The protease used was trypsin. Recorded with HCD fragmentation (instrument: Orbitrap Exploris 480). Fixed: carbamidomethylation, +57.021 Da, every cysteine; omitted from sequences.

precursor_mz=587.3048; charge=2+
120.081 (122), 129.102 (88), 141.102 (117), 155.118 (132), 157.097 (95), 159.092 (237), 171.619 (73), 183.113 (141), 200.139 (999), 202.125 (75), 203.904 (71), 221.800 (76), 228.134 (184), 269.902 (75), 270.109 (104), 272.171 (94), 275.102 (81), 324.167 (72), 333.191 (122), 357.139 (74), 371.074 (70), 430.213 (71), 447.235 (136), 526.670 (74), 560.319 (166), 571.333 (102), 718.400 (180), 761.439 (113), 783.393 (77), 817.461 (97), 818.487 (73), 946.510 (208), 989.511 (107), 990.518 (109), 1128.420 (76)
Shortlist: {"SPGDVFWIPR": "firm, 99%"}
Modified residues: none | Elemental formula: C56H80N14O14 | Monoisotopic mass: 1172.5978 Da | Error: -2.4 ppm | Share of listed intensity explained: 31% | Cleavages seen: 5 of 9 | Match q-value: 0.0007 | Cleavage: one end was not made by the enzyme | Residues the ladder does not order: S1-P2, G3-D4, W7-I8, P9-R10
Interpreted peaks:
120.081 immonium F
157.097 a2
159.092 immonium W
270.109 int(PGD)
272.171 y2
357.139 b4
447.235 int(FWI)
571.333 y4
718.400 y5
817.461 y6
989.511 y8
990.518 y8 M+1